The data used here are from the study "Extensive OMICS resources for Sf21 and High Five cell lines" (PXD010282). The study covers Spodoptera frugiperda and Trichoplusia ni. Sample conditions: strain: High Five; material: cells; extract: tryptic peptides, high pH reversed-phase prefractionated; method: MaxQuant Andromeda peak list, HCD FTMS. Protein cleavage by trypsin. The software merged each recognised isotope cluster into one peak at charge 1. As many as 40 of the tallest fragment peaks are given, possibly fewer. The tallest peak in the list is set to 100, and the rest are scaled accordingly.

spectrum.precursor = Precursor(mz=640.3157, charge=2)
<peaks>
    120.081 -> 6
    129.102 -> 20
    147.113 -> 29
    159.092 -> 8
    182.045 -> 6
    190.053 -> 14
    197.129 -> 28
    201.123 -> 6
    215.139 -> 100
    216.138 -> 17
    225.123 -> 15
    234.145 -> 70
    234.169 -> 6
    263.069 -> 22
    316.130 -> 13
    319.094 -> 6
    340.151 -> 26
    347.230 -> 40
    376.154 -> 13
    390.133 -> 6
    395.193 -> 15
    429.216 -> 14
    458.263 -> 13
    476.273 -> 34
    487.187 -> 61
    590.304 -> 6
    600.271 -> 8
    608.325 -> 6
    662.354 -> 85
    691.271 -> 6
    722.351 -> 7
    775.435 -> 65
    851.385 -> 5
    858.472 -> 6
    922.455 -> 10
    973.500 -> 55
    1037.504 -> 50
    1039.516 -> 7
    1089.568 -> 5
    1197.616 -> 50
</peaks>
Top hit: EIDM[+15.9949]LWEISK
Posterior probability: 99%
PTMs: oxidation on M4; Formula: C57H90N12O19S; Calculated monoisotopic mass: 1278.6166 Da; Precursor mass error: +0.2 ppm; Backbone bonds with an ion: 7 of 9; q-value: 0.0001; Observed mass: 1278.617 Da
Ions assigned: 215.139 is a2 | 662.354 is y5 | 234.145 is y2 | 775.435 is y6 | 487.187 is b4-H2O | 973.500 is y8-CH4SO | 1037.504 is y8 | 347.230 is y3 | 476.273 is y4 | 147.113 is y1 | 340.151 is b3-H2O | 263.069 is int DM[+15.9949] | 129.102 is y1-H2O | 216.138 is y2-H2O | 225.123 is b2-H2O | 429.216 is int LWE | 458.263 is y4-H2O | 316.130 is int WE | 376.154 is int IDM[+15.9949] | 159.092 is imm. W | 600.271 is b5-H2O | 858.472 is y7-CH4SO | 201.123 is int IS